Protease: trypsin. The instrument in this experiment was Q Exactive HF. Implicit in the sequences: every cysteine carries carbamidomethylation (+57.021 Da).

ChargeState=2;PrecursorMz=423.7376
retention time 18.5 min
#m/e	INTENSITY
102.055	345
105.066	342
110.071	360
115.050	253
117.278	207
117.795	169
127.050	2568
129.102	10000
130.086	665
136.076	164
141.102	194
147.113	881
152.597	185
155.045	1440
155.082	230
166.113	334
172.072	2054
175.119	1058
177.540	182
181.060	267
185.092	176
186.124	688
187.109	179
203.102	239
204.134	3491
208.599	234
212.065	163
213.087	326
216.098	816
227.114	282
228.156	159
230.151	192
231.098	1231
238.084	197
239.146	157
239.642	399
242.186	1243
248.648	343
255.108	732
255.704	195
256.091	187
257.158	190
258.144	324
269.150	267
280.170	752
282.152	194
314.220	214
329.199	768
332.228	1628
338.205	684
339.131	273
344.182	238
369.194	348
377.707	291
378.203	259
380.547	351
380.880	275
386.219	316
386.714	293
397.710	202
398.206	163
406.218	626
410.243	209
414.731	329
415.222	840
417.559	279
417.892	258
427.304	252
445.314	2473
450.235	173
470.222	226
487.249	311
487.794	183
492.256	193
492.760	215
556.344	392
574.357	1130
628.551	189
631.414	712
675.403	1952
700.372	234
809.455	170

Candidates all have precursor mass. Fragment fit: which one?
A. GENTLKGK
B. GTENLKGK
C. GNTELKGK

Answer: C

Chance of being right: 99%
Labelled peaks: 147.113 -> y1 +K | 204.134 -> y2 +G | 332.228 -> y3 +K | 445.314 -> y4 +L | 574.357 -> y5 +E | 675.403 -> y6 +T | 338.205 -> y6^2+ | 172.072 -> b2 +GN | 129.102 -> y1-18 | 130.086 -> y1-17 | 186.124 -> y2-18 | 187.109 -> y2-17 | 314.220 -> y3-18 | 427.304 -> y4-18 | 556.344 -> y5-18 | 329.199 -> y6-18^2+ | 386.219 -> y7-18^2+ | 386.714 -> y7-17^2+ | 155.045 -> b2-17 | 255.108 -> b3-18 | 256.091 -> b3-17 | 414.731 -> p-18^2+ | 415.222 -> p-17^2+ | 344.182 -> int. TEL | 102.055 -> E immonium